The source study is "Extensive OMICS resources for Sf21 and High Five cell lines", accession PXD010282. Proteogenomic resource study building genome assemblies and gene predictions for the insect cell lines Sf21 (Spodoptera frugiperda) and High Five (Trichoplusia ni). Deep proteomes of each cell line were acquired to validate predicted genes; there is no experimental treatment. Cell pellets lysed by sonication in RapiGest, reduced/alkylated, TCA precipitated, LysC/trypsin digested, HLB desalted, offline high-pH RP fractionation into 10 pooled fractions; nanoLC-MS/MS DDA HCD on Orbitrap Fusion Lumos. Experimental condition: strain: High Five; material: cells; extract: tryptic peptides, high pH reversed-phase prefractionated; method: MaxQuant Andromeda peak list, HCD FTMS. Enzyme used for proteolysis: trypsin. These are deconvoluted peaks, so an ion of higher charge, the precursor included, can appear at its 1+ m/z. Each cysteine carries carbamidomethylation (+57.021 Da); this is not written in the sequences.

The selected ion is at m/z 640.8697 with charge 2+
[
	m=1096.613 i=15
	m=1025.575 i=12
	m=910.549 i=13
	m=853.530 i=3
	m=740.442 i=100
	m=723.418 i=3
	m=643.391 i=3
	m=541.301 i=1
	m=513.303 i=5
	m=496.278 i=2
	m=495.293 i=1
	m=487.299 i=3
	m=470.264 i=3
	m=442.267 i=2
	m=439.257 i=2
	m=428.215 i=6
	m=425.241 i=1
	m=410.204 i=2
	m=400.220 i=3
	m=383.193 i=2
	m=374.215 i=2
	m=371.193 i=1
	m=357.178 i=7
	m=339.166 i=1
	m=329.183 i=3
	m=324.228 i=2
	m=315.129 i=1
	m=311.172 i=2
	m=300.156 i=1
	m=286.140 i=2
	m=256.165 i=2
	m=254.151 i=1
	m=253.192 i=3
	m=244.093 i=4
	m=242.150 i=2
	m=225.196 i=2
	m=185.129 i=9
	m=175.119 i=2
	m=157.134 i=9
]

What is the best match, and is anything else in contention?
{"ALADGLPGVLAQR": "99%"}

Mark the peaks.
a(2)+	157.134
y(1)+	175.119
b(2)+	185.129
int ADG	244.093
int PGV	254.151
b(3)+	256.165
int DGL	286.140
int LAD	300.156
int LADG	357.178
b(4)+	371.193
y(3)+	374.215
int DGLP	383.193
a(5)+	400.220
b(5)-H2O+	410.204
b(5)+	428.215
y(4)+	487.299
a(6)+	513.303
b(6)+	541.301
y(6)+	643.391
y(7)-NH3+	723.418
y(7)+	740.442
y(8)+	853.530
y(9)+	910.549
y(10)+	1025.575
y(11)+	1096.613

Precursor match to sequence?
theoretical_mz=640.8697; error=0.0 ppm.

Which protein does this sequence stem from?
Clavesin-2-like (LOC113492931, A0A7E5VDW9, Trichoplusia ni), residues 105 to 117.

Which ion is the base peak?
Identity of m/z 740.442: y(7)+ - the last 7 residues (PGVLAQR), charge 1+.

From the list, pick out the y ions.
y1, y3, y4, y6, y7, y8, y9, y10 and y11.